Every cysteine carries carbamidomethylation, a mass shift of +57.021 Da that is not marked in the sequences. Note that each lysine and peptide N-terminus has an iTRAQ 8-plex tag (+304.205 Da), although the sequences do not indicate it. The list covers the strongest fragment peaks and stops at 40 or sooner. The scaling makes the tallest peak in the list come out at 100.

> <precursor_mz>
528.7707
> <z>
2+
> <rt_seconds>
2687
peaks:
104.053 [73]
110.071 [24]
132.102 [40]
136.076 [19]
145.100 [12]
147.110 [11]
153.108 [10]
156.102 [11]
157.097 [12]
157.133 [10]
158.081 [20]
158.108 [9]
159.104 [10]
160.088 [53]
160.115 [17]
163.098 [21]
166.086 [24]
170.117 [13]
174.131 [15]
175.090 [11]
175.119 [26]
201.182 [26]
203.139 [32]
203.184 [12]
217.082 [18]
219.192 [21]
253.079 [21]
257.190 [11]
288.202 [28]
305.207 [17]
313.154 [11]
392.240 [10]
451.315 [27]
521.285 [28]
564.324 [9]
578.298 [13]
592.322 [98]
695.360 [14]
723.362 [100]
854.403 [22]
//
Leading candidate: SEAMMAL
Reliability: 98%
Precursor error: -2.8 ppm
Explained intensity: 43%
Backbone bonds with an ion: 6 of 6
Specificity: one end was not made by the enzyme
Order not fixed by the main ion series: none
Peak labels: 104.053 [Imm-M], 132.102 [y1], 203.139 [y2], 392.240 [b1], 521.285 [b2], 564.324 [a3], 592.322 [b3], 723.362 [b4], 854.403 [b5]

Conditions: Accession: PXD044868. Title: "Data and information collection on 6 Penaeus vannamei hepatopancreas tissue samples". Source organism: Penaeus vannamei. Experimental condition: material: hepatopancreas; treatment: white spot syndrome virus infection; time: 12 h post infection. The digesting enzyme was trypsin. Data were collected on Q Exactive HF.